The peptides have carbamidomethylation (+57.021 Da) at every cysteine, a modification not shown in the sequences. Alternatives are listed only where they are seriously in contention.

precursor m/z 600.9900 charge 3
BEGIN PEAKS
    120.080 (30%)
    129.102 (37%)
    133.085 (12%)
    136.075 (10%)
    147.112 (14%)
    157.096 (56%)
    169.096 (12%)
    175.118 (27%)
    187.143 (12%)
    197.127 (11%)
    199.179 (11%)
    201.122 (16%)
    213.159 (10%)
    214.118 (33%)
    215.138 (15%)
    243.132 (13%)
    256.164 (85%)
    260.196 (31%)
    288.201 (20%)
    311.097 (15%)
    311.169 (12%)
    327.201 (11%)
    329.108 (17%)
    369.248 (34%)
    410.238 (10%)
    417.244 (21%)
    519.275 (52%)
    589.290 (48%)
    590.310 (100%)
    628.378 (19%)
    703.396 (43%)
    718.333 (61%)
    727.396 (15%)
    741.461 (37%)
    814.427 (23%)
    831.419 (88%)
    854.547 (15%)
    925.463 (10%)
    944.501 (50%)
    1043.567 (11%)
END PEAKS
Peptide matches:
- VNLTLADLEQLAGSDLK at M+1: toss-up, 45%
- VNLTLADLEQ[+0.9840]LAGSDLK: toss-up, 40%
Source protein: Nucleolar protein 8 (NOL8, Q76FK4)
Precursor neutral mass: 1799.948 Da (M+1 peak)
Fragment matches for the first candidate:
- 590.310: y(6)
- 519.275: y(5)
- 703.396: y(7)
- 129.102: y(1)-H2O
- 214.118: b(2)
- 260.196: y(2)
- 814.427: y(8)-NH3
- 727.396: b(7)
- 147.112: y(1)
- 327.201: b(3)
- 410.238: b(4)-H2O

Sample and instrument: The sample originates from Homo sapiens. The sample: run type: fraction series; strain: HEK293; material: cells; dose: 1 mg peptide; fraction: 01. Proteins were digested with trypsin. Fragmentation used: HCD.